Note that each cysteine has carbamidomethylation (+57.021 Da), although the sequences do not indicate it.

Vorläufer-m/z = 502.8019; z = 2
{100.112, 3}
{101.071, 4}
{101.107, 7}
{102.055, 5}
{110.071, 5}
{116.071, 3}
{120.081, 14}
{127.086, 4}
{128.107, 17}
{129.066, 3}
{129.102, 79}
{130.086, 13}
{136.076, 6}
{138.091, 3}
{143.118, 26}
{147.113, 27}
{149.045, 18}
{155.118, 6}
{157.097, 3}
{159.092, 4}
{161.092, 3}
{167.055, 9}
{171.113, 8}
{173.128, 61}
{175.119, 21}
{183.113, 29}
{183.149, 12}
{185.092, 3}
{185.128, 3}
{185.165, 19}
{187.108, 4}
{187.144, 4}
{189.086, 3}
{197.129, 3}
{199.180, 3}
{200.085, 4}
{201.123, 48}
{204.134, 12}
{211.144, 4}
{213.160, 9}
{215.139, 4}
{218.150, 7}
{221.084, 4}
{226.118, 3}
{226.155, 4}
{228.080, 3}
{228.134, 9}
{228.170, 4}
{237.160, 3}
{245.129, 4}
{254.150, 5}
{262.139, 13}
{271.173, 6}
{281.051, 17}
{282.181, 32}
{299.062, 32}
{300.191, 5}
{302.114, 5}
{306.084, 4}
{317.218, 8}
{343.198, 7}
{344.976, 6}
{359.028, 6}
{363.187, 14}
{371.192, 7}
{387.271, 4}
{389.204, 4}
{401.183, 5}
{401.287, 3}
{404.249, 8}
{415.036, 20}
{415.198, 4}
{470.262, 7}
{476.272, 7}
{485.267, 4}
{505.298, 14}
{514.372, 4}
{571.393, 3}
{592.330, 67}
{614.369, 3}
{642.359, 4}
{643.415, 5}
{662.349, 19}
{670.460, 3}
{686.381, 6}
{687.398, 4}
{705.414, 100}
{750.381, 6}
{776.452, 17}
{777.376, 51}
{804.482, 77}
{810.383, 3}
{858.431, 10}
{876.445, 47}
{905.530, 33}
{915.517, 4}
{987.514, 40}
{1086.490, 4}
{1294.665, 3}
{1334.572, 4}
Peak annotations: 147.113: y1; 204.134: y2; 317.218: y3; 404.249: y4; 505.298: y5; 592.330: y6; 705.414: y7; 804.482: y8; 905.530: y9; 201.123: b2; 300.191: b3; 129.102: y1-18; 130.086: y1-17; 187.108: y2-17; 687.398: y7-18; 183.113: b2-18; 282.181: b3-18; 173.128: a2; 143.118: internal IG-28; 161.092: internal ST-28; 171.113: internal IG; 185.165: internal VI-28; 189.086: internal ST; 213.160: internal VI; 389.204: internal ISTS; 101.107: imm(K)
Candidate sequences:
1. VTVISTSIGK (high)
Modifications: none; Molecular formula: C44H81N11O15; Monoisotopic mass: 1003.5914 Da; Precursor error: -2.1 ppm; Matched intensity: 53%; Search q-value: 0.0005; Observed mass: 1003.589 Da; Order not shown by the fragments: none

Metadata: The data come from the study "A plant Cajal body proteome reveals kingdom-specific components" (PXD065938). Source species: Nicotiana benthamiana. Proteins were cut into peptides with trypsin. Multiply charged fragments may be listed at their singly charged m/z, since the data were charge-deconvoluted.